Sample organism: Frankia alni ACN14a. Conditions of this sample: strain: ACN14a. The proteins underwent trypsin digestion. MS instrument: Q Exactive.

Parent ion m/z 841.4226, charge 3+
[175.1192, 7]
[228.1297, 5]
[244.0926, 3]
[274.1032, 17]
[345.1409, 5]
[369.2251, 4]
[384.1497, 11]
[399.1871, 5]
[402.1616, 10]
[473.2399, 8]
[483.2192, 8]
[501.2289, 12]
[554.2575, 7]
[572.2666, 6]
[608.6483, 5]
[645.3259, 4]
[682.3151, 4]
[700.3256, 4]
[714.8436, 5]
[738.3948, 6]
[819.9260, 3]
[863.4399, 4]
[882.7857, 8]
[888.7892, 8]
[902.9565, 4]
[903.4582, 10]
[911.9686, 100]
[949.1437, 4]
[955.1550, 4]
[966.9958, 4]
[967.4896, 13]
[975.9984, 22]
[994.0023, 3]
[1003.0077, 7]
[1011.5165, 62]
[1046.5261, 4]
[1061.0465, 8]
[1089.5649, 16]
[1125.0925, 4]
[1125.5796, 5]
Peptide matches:
- TGDAGVAQPSYGTHAGGGGGVTVRPPR, 0.90
PTMs: none
Bond coverage: 11 of 26
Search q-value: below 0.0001
Protein match: Cytochrome bc1 complex Rieske iron-sulfur subunit (qcrA, Q0RFJ3)
Location: 80-106
Order taken from the database: T1-D3, G12-R24
Ion assignments:
[175.1192, 7] [y1]
[228.1297, 5] [?]
[244.0926, 3] [internal GDA]
[274.1032, 17] [b3]
[345.1409, 5] [b4]
[369.2251, 4] [y3]
[384.1497, 11] [b5-H2O]
[399.1871, 5] [?]
[402.1616, 10] [b5]
[473.2399, 8] [?]
[483.2192, 8] [b6-H2O]
[501.2289, 12] [b6]
[554.2575, 7] [b7-H2O]
[572.2666, 6] [b7]
[608.6483, 5] [?]
[645.3259, 4] [?]
[682.3151, 4] [b8-H2O]
[700.3256, 4] [b8]
[714.8436, 5] [?]
[738.3948, 6] [y16 2+]
[819.9260, 3] [y17 2+]
[863.4399, 4] [y18 2+]
[882.7857, 8] [?]
[888.7892, 8] [?]
[902.9565, 4] [y19-H2O 2+]
[903.4582, 10] [y19-NH3 2+]
[911.9686, 100] [y19 2+]
[949.1437, 4] [?]
[955.1550, 4] [?]
[966.9958, 4] [y20-H2O 2+]
[967.4896, 13] [y20-NH3 2+]
[975.9984, 22] [y20 2+]
[994.0023, 3] [?]
[1003.0077, 7] [y21-NH3 2+]
[1011.5165, 62] [y21 2+]
[1046.5261, 4] [?]
[1061.0465, 8] [y22 2+]
[1089.5649, 16] [y23 2+]
[1125.0925, 4] [?]
[1125.5796, 5] [?]